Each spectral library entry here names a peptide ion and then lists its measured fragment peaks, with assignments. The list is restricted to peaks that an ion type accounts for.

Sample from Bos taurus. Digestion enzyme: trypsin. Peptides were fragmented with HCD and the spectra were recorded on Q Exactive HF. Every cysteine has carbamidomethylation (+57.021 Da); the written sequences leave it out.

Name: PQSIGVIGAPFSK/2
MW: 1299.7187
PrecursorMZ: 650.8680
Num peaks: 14
120.081 31 imm(F)
129.102 100 y1-H2O
130.086 24 y1-NH3
147.113 70 y1
198.124 19 a2
226.119 67 b2
234.145 21 y2
313.152 25 b3
357.216 21 internal SIGV
461.236 26 y4-NH3
478.266 75 y4
606.322 35 y6
719.410 24 y7
875.504 33 y9
Estimated confidence: 0.99

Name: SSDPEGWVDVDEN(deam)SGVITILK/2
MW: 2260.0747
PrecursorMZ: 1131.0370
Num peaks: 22
129.101 17 y1-H2O
147.113 22 y1
260.197 26 y2
284.125 36 internal PEG
474.328 39 y4
573.204 20 b6
587.411 27 y5
684.302 26 internal PEGWVD
731.300 15 a7
741.280 20 b7-H2O
743.505 16 y7
759.284 52 b7
830.540 47 y8
858.357 34 b8
986.501 19 y18++
1074.614 26 y10
1189.625 58 y11
1288.705 30 y12
1403.729 100 y13
1502.793 63 y14
1688.890 14 y15
1745.910 22 y16
Estimated confidence: 0.98